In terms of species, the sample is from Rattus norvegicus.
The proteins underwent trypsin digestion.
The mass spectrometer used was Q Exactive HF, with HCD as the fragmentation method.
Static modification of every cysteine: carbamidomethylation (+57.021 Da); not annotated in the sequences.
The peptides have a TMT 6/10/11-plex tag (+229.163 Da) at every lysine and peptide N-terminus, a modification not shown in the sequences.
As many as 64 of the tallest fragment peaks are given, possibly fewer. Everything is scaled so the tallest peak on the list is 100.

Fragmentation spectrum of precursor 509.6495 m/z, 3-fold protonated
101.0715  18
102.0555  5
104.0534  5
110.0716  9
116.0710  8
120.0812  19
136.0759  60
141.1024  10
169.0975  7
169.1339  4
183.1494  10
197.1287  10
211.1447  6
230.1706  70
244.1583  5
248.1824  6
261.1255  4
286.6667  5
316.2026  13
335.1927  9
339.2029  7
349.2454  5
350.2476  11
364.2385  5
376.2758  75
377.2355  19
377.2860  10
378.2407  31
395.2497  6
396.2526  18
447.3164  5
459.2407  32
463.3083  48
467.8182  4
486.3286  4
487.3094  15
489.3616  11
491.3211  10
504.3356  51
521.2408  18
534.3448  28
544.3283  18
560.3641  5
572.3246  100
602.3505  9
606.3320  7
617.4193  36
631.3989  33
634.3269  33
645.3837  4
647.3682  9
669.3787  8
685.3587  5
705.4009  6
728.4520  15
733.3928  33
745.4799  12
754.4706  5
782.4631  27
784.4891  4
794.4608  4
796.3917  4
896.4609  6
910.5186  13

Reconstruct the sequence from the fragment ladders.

At charge 3+, a precursor m/z of 509.6495 gives a neutral mass of 1525.927 Da.

y ladder from the C-terminus, baseline water + proton = 19.018:
y1 376.2758: +357.2580 = K(+229.16)
y2 504.3356: +128.0598 = Q
y3 617.4193: +113.0837 = L/I
y4 745.4799: +128.0606 = Q
Between the last y ion and the whole peptide (MH+): 781.45 = an unresolved gap

In the b series, reading runs from the N-terminus and begins at a proton (1.007):
b2 459.2407: +458.2334 = a gap consistent with D + N, after taking off the terminal +229.16
b3 572.3246: +113.0839 = L/I
b4 669.3787: +97.0541 = P
b5 782.4631: +113.0844 = L/I
b6 910.5186: +128.0555 = Q
Going from the last b ion to the whole peptide (MH+ minus water): 598.40 = an unresolved gap

These steps get as far as <458.2334>LPLQLQK, leaving the gaps open. Read L as L or I.

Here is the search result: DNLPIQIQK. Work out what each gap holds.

(tmt)-DN accounts for the 458.2334 gap (calc. 458.233).
Total: 1525.923 Da calculated, 1525.927 Da from the precursor.

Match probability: 99%
Assigned peaks:
- Imm-Q, 101.0715
- cleaved tag, 230.1706
- y2-NH3²⁺, 244.1583
- int PIQ, 339.2029
- y1, 376.2758
- b2, 459.2407
- y2-NH3, 487.3094
- y2, 504.3356
- a3, 544.3283
- b3, 572.3246
- y3, 617.4193
- b4, 669.3787
- y4-NH3, 728.4520
- y4, 745.4799
- a5, 754.4706
- b5, 782.4631
- b6, 910.5186